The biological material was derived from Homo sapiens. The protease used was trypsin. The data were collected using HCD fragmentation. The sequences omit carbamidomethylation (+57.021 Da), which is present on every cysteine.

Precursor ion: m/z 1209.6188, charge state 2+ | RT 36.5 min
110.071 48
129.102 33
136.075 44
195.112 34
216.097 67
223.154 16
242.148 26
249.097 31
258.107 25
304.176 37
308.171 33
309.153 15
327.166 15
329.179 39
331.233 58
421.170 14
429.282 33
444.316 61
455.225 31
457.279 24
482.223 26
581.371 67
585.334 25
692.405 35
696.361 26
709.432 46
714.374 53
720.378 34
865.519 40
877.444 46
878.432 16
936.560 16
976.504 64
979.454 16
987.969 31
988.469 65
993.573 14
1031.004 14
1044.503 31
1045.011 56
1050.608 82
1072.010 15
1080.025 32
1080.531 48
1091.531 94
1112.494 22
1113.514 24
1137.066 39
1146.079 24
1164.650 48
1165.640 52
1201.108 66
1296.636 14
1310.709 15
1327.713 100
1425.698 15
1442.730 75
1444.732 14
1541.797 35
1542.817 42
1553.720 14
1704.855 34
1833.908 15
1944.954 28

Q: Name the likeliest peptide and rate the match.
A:
1. KSQIQEYVDYNGGAGVQHIALK, firm, 99%

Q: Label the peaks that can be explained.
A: y3 (331.233) | y4 (444.316) | y5 (581.371) | y6 (709.432) | y8 (865.519) | y9 (936.560) | y10 (993.573) | y11 (1050.608) | y12 (1164.650) | y13 (1327.713) | y14 (1442.730) | y15 (1541.797) | y16 (1704.855) | y17 (1833.908) | b4 (457.279) | b5 (585.334) | b6 (714.374) | b7 (877.444) | b8 (976.504) | b9 (1091.531) | b14 (1553.720) | b18++ (987.969) | b19++ (1044.503) | b20++ (1080.025) | y1-H2O (129.102) | y6-NH3 (692.405) | y14-NH3 (1425.698) | y18-NH3 (1944.954) | y21-NH3++ (1137.066) | b3-NH3 (327.166) | b6-H2O (696.361) | b18-NH3++ (979.454) | a4 (429.282) | parent-NH3++ (1201.108) | internal SQ (216.097) | internal QI (242.148) | internal QE (258.107) | internal SQI (329.179) | internal QEY (421.170) | imm(H) (110.071) | imm(Y) (136.075) | b18++ isotope (988.469) | b19++ isotope (1045.011) | b20++ isotope (1080.531)

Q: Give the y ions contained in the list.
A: y3, y4, y5, y6, y8, y9, y10, y11, y12, y13, y14, y15, y16 and y17.